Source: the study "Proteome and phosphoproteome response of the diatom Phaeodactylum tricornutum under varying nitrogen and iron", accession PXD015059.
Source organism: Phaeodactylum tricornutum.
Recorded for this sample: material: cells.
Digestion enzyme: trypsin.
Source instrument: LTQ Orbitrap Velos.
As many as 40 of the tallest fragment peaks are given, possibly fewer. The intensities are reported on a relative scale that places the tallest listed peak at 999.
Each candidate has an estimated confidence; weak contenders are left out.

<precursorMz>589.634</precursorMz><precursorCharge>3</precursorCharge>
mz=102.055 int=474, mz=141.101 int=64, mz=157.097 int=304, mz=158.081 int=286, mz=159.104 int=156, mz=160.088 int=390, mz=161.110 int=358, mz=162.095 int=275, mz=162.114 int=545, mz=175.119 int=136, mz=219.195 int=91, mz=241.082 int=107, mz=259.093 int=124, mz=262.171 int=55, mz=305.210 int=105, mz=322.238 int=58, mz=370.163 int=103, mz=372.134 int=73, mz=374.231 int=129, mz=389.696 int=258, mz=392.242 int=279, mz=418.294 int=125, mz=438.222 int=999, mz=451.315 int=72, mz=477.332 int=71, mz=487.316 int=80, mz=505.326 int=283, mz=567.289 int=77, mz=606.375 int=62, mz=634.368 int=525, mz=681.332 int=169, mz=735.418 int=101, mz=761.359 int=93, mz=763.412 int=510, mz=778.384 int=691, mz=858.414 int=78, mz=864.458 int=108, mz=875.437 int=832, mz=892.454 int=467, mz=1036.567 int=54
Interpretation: [iTRAQ8plex]-SLEEEPPNQYTR
Confidence in the match: 0.99
Explained intensity: 68%
Backbone bonds with an ion: 9 of 11
Protein match: Vesicle transport v-SNARE N-terminal domain-containing protein (PTTT1_LOCUS16438, A0A8J9S445)
Protein's organism: Phaeodactylum tricornutum
Residues the ladder does not order: Q9-T11
Peak annotations:
m/z 438.22: y7^2+
m/z 875.44: y7
m/z 778.38: y6
m/z 634.37: b3
m/z 763.41: b4
m/z 102.06: imm. E
m/z 892.45: b5
m/z 505.33: b2
m/z 392.24: b1
m/z 389.70: y6^2+
m/z 681.33: y5
m/z 175.12: y1
m/z 259.09: int(EE)
m/z 864.46: a5
m/z 241.08: int(EE-H2O)
m/z 305.21: cleaved tag
m/z 735.42: a4
m/z 761.36: y6-NH3
m/z 487.32: b2-H2O
m/z 858.41: y7-NH3
m/z 567.29: y4
m/z 477.33: a2
m/z 606.38: a3